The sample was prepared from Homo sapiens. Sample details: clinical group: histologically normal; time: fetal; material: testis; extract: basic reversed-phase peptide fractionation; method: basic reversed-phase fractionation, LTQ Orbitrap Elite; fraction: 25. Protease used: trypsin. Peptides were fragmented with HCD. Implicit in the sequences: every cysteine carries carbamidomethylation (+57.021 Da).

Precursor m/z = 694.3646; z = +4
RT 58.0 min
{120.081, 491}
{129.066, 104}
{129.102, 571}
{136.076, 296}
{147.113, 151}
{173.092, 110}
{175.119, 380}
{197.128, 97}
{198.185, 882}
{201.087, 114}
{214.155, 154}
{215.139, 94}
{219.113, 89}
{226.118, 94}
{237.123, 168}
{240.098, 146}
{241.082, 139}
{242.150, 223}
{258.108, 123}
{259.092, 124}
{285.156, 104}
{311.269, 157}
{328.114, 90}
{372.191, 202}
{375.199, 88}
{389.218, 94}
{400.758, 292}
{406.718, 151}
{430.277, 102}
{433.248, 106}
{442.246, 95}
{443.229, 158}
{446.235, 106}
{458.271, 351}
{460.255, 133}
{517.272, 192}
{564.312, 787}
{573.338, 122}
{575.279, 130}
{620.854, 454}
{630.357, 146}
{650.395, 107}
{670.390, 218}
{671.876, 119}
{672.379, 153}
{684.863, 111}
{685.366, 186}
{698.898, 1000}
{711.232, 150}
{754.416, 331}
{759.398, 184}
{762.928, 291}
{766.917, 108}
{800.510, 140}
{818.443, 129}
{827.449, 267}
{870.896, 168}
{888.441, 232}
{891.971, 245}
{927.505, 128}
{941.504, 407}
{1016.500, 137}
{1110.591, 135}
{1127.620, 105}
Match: QLFALSCTAEEQGVLPDDLSGVIRR (prob. 99%)
Modifications: only the fixed ones | Elemental formula: C119H196N34O40S | Calculated monoisotopic mass: 2773.4069 Da | Backbone bonds with an ion: 14 of 24 | Protein: Guanine nucleotide-binding protein G(i) subunit alpha-2 (GNAI2, P04899) | Residues: 106-130 | Residues whose order the peaks leave open: Q1-L2, S6-A9, P16-D17, L19-R24
Peak annotations:
698.898 → y13²⁺
564.312 → y10²⁺
120.081 → imm F
620.854 → y11²⁺
175.119 → y1
458.271 → y8²⁺
754.416 → y14-NH3²⁺
400.758 → y7²⁺
762.928 → y14²⁺
827.449 → y15²⁺
891.971 → y16²⁺
242.150 → b2
670.390 → y12²⁺
372.191 → b3-NH3
443.229 → b4-NH3
214.155 → a2
240.098 → EQ-H2O internal
800.510 → y7
241.082 → EE-H2O internal
1110.591 → y10-NH3
460.255 → b4
818.443 → y15-H2O²⁺
259.092 → EE internal
258.108 → EQ internal
573.338 → b5
201.087 → AE internal
173.092 → TA internal
1127.620 → y10
285.156 → QGV internal
442.246 → b4-H2O
389.218 → b3
328.114 → PDD internal
219.113 → FA internal